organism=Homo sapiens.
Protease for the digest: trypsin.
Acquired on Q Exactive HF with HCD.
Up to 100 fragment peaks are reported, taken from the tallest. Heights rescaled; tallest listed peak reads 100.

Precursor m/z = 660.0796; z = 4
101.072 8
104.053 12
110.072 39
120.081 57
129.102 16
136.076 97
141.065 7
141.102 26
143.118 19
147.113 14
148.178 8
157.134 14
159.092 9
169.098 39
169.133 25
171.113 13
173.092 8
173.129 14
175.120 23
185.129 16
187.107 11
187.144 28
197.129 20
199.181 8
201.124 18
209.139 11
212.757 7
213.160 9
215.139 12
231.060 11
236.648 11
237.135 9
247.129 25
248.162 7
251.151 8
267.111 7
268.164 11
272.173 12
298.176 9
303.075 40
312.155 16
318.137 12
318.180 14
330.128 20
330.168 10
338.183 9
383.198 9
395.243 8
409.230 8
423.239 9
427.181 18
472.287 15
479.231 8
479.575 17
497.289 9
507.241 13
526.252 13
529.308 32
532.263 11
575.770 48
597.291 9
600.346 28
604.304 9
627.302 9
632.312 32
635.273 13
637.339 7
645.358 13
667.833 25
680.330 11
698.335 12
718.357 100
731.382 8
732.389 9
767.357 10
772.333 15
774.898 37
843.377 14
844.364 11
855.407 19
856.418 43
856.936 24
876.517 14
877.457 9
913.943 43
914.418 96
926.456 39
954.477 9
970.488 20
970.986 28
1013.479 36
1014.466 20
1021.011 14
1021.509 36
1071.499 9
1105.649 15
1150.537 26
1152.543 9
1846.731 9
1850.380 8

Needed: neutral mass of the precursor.
It comes to 2636.289 Da, via (m/z − 1.00728) × 4.

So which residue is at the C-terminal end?
Arginine [R].

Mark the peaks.
immonium H = 110.072, immonium Y = 136.076, a(2) = 141.102, internal VA-CO = 143.118, internal AL-CO = 157.134, b(2) = 169.098, internal PV-CO = 169.133, internal VA = 171.113, internal TA = 173.092, internal VT-CO = 173.129, y(1) = 175.120, internal AL = 185.129, internal TL-CO = 187.144, internal PV = 197.129, internal VT = 201.124, internal HV-CO = 209.139, internal TL = 215.139, internal DD = 231.060, internal HV = 237.135, internal LH = 251.151, b(3) = 268.164, internal PVD = 312.155, y(5)^2 = 318.137, internal VDD = 330.128, internal TLD = 330.168, y(2) = 338.183, b(4) = 383.198, internal TALH = 423.239, internal PVDD = 427.181, y(9)^2 = 507.241, internal PVDDV = 526.252, y(4) = 532.263, y(10)^2 = 575.770, b(6) = 597.291, internal PVDDVT = 627.302, y(11)^2 = 632.312, y(5) = 635.273, y(12)^2 = 667.833, b(7)-H2O = 680.330, b(7) = 698.335, y(13)^2 = 718.357, y(6) = 772.333, y(14)^2 = 774.898, y(7) = 843.377, y(15)^2 = 856.418, y(16)^2 = 913.943, y(8) = 914.418, b(9) = 926.456, y(17)^2 = 970.488, y(17)^2 iso1 = 970.986, y(9) = 1013.479, y(18)^2 = 1021.011, b(10)-H2O = 1071.499, y(10) = 1150.537

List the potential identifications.
APVDDVTLDYLTALHVAAHCGHYR
Probability correct: 99%

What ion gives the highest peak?
What appears at m/z 718.357 is y(13)^2, namely the last 13 residues (TALHVAAHCGHYR), charge 2+.

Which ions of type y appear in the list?
y1, y2, y4, y5, y6, y7, y8, y9, y10, y11, y12, y13, y14, y15, y16, y17 and y18.

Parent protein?
Ankyrin-2 (ANK2, Q01484), residues 356 to 379.